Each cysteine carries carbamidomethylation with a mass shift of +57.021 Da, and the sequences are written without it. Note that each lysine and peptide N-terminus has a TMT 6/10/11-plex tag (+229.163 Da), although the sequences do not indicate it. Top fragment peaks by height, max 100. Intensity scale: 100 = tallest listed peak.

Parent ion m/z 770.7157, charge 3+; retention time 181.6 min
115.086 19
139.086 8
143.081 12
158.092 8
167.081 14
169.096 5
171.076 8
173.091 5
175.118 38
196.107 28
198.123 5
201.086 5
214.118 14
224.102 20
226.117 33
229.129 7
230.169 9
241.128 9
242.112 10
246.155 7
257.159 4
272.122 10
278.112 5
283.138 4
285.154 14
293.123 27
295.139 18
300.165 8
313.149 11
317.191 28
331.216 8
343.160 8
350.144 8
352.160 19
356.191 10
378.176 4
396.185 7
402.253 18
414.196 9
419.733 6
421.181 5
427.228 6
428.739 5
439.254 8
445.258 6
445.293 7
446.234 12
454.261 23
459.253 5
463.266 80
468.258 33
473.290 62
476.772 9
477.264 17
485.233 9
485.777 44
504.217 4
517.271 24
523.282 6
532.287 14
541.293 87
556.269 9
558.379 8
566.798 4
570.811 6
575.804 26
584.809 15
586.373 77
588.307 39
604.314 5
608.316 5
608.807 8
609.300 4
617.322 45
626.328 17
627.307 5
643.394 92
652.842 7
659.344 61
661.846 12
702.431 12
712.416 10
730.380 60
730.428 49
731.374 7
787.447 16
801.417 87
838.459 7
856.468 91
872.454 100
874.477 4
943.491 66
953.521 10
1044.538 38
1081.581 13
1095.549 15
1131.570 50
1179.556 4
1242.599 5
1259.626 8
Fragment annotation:
y1	175.12
y2	246.16
y3	317.19
y4	446.23
y5	517.27
y6	588.31
y7	659.34
y8	730.38
y9	801.42
y10	872.45
y11	943.49
y12	1044.54
y13	1131.57
y14	1259.63
b1	331.22
b2	402.25
b3	473.29
b4	586.37
b5	643.39
b6	730.43
b7	787.45
b10	1179.56
y1-NH3	158.09
y2-NH3	229.13
y3-NH3	300.17
y14-NH3	1242.60
b6-H2O	712.42
b8-H3PO4	856.47
b9-H3PO4	953.52
b10-H3PO4	1081.58
a3	445.29
a4	558.38
a6	702.43
int AA-CO	115.09
int AA	143.08
int TA	173.09
int PQ-CO	198.12
int AE	201.09
int AAA	214.12
int PQ	226.12
int AAE	272.12
int AAAA	285.15
int PQS-H2O	295.14
int PQS	313.15
int AAAE	343.16
int PQST	414.20
int PQSTA	485.23
int PQSTAA	556.27
tag ion	230.17
Call: TAALGSGS[+79.9663]PQSTAAAAAAAEAAR [very strong, 99%]
Formula: C89[13C]4H158N28[15N]O37P; Precursor error: +1.6 ppm; Share of listed intensity explained: 64%; Bonds covered: 21 of 22; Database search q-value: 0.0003; From protein: Uncharacterized protein (CHLRE_10g458600v5, A0A2K3DBQ1); Location: 128-150; Taxon: Chlamydomonas reinhardtii; Measured neutral mass: 2309.125 Da

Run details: Sample organism: Chlamydomonas reinhardtii. Experimental condition: method: TMT 6-plex, Q Exactive Plus. The enzyme used for digestion was trypsin. The fragmentation method was HCD.